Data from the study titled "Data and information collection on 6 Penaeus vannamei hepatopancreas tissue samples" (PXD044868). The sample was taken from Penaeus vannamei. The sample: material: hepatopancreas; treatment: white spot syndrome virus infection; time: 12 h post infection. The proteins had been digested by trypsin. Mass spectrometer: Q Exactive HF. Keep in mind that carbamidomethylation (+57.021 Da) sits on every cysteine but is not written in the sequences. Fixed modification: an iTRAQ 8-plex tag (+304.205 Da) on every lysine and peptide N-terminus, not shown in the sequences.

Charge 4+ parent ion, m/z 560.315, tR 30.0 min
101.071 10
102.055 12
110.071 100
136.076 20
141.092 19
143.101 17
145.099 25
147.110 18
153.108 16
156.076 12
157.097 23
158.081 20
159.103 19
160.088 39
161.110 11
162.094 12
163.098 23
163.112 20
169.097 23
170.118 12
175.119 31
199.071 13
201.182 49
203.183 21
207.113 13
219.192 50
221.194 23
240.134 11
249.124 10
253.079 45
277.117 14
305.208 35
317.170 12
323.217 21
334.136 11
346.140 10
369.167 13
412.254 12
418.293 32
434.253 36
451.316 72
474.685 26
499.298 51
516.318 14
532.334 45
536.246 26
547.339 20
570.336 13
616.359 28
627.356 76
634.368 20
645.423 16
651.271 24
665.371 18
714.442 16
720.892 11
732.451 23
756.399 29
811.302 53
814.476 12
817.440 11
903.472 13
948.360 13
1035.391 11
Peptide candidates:
1. ELSFQSDEDKK (high)
Modifications: only the fixed ones | Elemental formula: C77[13C]21H160N23[15N]3O32 | Theoretical neutral mass: 2237.2308 Da | Intensity explained: 15% | Cleavages seen: 5 of 10
Explained peaks:
101.071 10 immonium Q
102.055 12 immonium E
110.071 100 ?
136.076 20 ?
141.092 19 ?
143.101 17 ?
145.099 25 ?
147.110 18 ?
153.108 16 ?
156.076 12 ?
157.097 23 ?
158.081 20 ?
159.103 19 ?
160.088 39 ?
161.110 11 ?
162.094 12 ?
163.098 23 ?
163.112 20 ?
169.097 23 ?
170.118 12 ?
175.119 31 ?
199.071 13 ?
201.182 49 ?
203.183 21 ?
207.113 13 ?
219.192 50 ?
221.194 23 ?
240.134 11 ?
249.124 10 ?
253.079 45 ?
277.117 14 ?
305.208 35 ?
317.170 12 ?
323.217 21 ?
334.136 11 ?
346.140 10 ?
369.167 13 ?
412.254 12 ?
418.293 32 ?
434.253 36 b1
451.316 72 y1
474.685 26 ?
499.298 51 ?
516.318 14 ?
532.334 45 ?
536.246 26 ?
547.339 20 b2
570.336 13 ?
616.359 28 b3-H2O
627.356 76 ?
634.368 20 b3
645.423 16 ?
651.271 24 ?
665.371 18 y6++
714.442 16 ?
720.892 11 y7-NH3++
732.451 23 ?
756.399 29 ?
811.302 53 ?
814.476 12 ?
817.440 11 ?
903.472 13 ?
948.360 13 ?
1035.391 11 ?